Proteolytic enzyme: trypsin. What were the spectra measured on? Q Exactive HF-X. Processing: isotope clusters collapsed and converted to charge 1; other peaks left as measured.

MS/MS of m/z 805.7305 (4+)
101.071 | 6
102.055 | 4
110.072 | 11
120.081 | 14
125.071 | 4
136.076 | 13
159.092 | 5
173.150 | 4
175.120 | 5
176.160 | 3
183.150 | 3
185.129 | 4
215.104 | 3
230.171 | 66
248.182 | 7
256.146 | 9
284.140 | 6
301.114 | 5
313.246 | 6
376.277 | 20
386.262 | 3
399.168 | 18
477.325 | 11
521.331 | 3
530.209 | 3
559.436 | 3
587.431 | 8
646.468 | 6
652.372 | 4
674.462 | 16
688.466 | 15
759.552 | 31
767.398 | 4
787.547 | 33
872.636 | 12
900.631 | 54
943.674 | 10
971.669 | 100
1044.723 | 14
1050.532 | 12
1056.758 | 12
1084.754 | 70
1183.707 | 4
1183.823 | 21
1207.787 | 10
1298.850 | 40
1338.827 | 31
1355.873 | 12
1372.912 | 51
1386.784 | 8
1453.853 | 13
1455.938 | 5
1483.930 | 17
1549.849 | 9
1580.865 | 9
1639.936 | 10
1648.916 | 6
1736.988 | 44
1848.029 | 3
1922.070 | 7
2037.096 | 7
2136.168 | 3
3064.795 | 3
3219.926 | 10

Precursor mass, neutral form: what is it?
That works out to 3218.893 Da: (m/z − 1.00728) × 4.

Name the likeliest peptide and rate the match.
[TMT6plex]-K[TMT6plex]SILALVDGQPWDMYK[TMT6plex]PLTK[TMT6plex] [0.99]

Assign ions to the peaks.
imm Q: 101.071
imm Y: 136.076
imm W: 159.092
internal-LA: 185.129
internal-VD: 215.104
tag ion: 230.171
internal-PW-CO: 256.146
internal-PW: 284.140
internal-DGQ: 301.114
y1: 376.277
internal-PWD: 399.168
y2: 477.325
internal-YK[TMT6plex]: 521.331
internal-PWDM: 530.209
a1: 559.436
b1: 587.431
a2: 646.468
internal-MYK[TMT6plex]: 652.372
b2: 674.462
a3: 759.552
internal-DMYK[TMT6plex]: 767.398
b3: 787.547
a4: 872.636
b4: 900.631
a5: 943.674
b5: 971.669
y5: 1044.723
internal-PWDMYK[TMT6plex]: 1050.532
a6: 1056.758
b6: 1084.754
b7: 1183.823
y6: 1207.787
b8: 1298.850
y7: 1338.827
b9: 1355.873
y8: 1453.853
a10: 1455.938
b10: 1483.930
y9: 1639.936
y10: 1736.988
y11-NH3: 1848.029
y12: 1922.070
y13: 2037.096
y14: 2136.168
p: 3219.926

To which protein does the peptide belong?
Large ribosomal subunit protein mL39 (MRPL39, Q9NYK5), residues 102 to 121.

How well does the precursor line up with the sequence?
Against the calculated m/z of 805.7301, the error is +0.5 ppm.